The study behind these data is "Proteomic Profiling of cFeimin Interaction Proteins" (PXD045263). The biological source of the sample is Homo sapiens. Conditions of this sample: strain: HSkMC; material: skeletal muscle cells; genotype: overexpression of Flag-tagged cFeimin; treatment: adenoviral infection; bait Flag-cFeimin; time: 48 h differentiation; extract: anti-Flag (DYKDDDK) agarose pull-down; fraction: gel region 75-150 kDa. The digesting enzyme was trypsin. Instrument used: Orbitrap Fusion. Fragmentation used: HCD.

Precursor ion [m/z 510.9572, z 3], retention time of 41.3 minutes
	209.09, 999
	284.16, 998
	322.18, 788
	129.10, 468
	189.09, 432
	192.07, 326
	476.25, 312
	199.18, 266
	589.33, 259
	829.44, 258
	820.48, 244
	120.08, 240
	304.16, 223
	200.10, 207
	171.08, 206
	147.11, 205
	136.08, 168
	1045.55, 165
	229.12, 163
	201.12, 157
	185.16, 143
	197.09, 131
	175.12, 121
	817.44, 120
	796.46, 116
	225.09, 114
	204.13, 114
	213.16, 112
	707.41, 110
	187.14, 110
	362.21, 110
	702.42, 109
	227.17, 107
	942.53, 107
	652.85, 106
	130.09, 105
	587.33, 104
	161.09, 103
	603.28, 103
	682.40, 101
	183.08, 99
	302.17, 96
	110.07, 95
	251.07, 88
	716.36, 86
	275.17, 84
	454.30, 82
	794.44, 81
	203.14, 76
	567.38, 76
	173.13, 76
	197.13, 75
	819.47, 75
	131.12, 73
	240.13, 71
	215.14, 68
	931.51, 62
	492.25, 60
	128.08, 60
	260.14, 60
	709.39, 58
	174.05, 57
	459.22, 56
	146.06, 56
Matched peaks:
  147.11 y1
  204.13 y2
  275.17 y3
  362.21 y4
  476.25 y5
  589.33 y6
  702.42 y7
  817.44 y8
  1045.55 y10
  587.33 y11++
  652.85 y12++
  709.39 y13++
  227.17 b2
  829.44 b7
  942.53 b8
  129.10 y1-H2O
  130.09 y1-NH3
  459.22 y5-NH3
  199.18 a2
Match: ILMKDIDILNSAGK
Estimated confidence: 0.99
Modified residues: none
Chemical formula: C67H119N17O21S
Calculated mass: 1529.8487 Da
Mass error: +0.7 ppm
Explained intensity: 28%
Source protein: SWI/SNF-related matrix-associated actin-dependent regulator of chromatin subfamily A member 5 (SMARCA5, O60264)
Protein positions: 427-440
Species: Homo sapiens
Order taken from the database: D5-I6